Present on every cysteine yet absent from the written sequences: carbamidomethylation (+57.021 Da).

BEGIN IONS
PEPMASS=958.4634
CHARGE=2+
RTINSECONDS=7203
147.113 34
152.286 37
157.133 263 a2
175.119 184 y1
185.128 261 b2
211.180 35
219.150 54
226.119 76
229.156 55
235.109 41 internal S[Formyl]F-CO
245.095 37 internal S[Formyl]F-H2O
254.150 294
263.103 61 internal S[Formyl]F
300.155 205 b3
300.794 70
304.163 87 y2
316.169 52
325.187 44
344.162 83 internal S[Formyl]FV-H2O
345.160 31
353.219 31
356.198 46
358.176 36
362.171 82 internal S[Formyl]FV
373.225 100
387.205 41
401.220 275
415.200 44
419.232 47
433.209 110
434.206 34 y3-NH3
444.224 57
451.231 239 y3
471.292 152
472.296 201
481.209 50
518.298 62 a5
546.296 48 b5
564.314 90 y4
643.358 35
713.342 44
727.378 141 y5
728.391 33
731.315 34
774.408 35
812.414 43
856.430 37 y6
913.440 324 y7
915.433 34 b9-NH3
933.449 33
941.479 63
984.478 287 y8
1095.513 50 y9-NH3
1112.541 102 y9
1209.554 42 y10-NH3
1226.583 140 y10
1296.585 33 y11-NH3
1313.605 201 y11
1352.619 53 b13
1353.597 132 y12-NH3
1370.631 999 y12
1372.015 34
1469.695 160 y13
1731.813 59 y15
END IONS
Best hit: AIS[Formyl]FVGSNQAGEYIFER
Chance of being right: 45%
Measured neutral mass: 1914.912 Da

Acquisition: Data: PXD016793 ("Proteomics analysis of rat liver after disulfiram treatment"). Sample origin: Rattus norvegicus. Conditions of this sample: strain: Sprague-Dawley; material: liver; treatment: none (standard diet alone); dose: 0 mg/kg body weight; medium: standard diet; time: 12 weeks. Proteins were cut into peptides with trypsin. Data were collected with HCD fragmentation on Q Exactive.